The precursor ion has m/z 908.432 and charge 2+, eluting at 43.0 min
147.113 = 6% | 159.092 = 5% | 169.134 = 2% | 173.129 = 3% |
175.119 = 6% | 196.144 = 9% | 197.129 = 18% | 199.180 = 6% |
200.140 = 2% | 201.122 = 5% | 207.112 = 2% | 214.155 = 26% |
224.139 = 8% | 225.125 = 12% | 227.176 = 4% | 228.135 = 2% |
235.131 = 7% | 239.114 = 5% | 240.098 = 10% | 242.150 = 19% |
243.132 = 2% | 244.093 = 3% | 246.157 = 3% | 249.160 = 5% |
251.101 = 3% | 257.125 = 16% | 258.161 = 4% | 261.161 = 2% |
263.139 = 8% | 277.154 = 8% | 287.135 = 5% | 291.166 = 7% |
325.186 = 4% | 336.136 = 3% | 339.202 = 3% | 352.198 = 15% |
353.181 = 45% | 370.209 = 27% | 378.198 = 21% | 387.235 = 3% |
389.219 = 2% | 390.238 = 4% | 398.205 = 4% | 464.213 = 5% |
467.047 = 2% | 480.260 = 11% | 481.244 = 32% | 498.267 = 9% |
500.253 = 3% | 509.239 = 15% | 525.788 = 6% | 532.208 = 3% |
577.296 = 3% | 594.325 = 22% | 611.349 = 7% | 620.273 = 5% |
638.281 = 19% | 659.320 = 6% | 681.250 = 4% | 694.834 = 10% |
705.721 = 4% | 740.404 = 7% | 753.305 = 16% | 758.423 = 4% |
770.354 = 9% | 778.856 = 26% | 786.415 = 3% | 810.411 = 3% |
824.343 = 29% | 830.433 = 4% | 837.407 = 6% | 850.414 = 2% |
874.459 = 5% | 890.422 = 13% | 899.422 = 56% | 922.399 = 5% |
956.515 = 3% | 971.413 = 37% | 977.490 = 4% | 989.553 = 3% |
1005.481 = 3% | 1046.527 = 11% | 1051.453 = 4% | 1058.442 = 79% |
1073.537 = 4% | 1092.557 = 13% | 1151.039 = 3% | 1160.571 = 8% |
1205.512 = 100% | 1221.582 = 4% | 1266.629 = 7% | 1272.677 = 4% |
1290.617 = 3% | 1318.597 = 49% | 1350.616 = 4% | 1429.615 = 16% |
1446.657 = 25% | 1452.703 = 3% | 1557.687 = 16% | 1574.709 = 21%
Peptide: QIQQLFSFADEMSGSK, 99%
Modifications: none | Explained intensity: 73% | Neutral mass: 1814.849 Da
Peak labels:
ion	m/z
y1	147.11
a2	214.16
b2-H2O	224.14
b2-NH3	225.13
b2	242.15
int. QQ	257.13
int. LF	261.16
y3	291.17
b3-H2O	352.20
b3-NH3	353.18
b3	370.21
y4	378.20
int. QLF	389.22
b4-H2O	480.26
b4-NH3	481.24
b4	498.27
y5	509.24
b5-NH3	594.33
b5	611.35
y6-H2O	620.27
y6	638.28
b6-H2O	740.40
y7	753.31
b6	758.42
y14-H2O 2+	778.86
y8	824.34
prec-H2O 2+	899.42
y9	971.41
b9-NH3	1046.53
y10	1058.44
b10-H2O	1160.57
y11	1205.51
y12	1318.60
y13-NH3	1429.62
y13	1446.66
y14-NH3	1557.69
y14	1574.71

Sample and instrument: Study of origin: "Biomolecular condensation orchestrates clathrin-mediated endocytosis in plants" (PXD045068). Taxonomy: Arabidopsis thaliana. Sample conditions: strain: PSB-D; material: cell suspension culture. Digested with trypsin. Data acquired on Q Exactive.